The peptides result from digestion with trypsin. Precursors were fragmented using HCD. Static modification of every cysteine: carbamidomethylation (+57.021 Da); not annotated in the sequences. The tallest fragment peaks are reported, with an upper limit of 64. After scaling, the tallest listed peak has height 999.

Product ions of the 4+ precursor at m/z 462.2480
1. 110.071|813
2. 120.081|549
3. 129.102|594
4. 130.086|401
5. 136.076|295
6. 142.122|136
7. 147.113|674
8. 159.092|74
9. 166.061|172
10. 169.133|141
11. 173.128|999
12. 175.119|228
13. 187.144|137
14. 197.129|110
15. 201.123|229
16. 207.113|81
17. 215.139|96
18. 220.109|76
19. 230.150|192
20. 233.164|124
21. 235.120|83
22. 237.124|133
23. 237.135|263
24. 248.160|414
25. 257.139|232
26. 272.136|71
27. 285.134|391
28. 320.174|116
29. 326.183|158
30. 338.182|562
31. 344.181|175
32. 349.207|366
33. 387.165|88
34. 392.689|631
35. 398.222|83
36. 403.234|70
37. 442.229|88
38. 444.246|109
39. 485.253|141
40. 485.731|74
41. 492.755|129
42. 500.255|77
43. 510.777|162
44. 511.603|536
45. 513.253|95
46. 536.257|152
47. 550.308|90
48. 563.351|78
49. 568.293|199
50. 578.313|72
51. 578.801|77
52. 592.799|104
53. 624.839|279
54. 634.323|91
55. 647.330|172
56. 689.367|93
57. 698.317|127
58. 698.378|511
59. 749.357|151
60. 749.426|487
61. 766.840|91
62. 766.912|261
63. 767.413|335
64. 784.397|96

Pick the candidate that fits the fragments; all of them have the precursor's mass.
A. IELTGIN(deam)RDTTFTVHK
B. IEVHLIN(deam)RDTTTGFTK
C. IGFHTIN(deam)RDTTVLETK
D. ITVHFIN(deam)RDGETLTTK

The answer is D. Match counts for b and y ions: 1 for A, 3 for B, 4 for C and 8 for D.

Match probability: 0.99
Annotated peaks:
147.113  y1
248.160  y2
349.207  y3
563.351  y5
510.777  y9^2
568.293  y10^2
624.839  y11^2
698.378  y12^2
511.603  y13^3
578.313  y15^3
215.139  b2
129.102  y1-18
130.086  y1-17
230.150  y2-18
338.182  y6-17^2
689.367  y12-18^2
197.129  b2-18
187.144  a2
387.165  int N(deam)RD
398.222  int HFI
485.253  int TVHF
513.253  int HFIN(deam)
110.071  immonium H
120.081  immonium F